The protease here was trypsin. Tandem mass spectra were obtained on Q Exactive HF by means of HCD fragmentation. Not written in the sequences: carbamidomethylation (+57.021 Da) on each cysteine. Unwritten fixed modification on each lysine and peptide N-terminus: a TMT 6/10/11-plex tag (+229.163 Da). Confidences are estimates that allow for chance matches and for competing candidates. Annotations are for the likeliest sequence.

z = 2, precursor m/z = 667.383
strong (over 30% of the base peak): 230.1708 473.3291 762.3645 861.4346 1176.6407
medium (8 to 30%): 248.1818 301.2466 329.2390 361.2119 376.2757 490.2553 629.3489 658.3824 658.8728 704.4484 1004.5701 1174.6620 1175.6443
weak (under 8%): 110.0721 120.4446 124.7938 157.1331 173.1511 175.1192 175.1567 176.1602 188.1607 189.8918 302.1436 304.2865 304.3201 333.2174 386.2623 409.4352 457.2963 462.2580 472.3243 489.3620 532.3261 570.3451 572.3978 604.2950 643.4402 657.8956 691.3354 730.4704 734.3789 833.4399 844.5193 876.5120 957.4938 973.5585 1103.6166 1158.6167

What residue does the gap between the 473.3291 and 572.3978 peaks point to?
The gap is 99.0687, which matches valine (V), residue mass 99.0684.

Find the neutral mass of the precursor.
M = (m/z − 1.00728) × 2 = 1332.751 Da.

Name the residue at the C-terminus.
Lysine, written K.

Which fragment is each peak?
cleaved tag (230.17), a1 (333.22), b1 (361.21), y1 (376.28), a2 (462.26), y2 (473.33), b2 (490.26), y3 (572.40), b3 (604.30), y4 (643.44), precursor-18^2+ (658.38), precursor-17^2+ (658.87), b4 (691.34), y5 (730.47), b5 (762.36), a6 (833.44), y6 (844.52), b6 (861.43), y7 (973.56)

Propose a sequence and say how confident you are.
MENSAVPK - near certain

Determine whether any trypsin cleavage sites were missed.
Zero.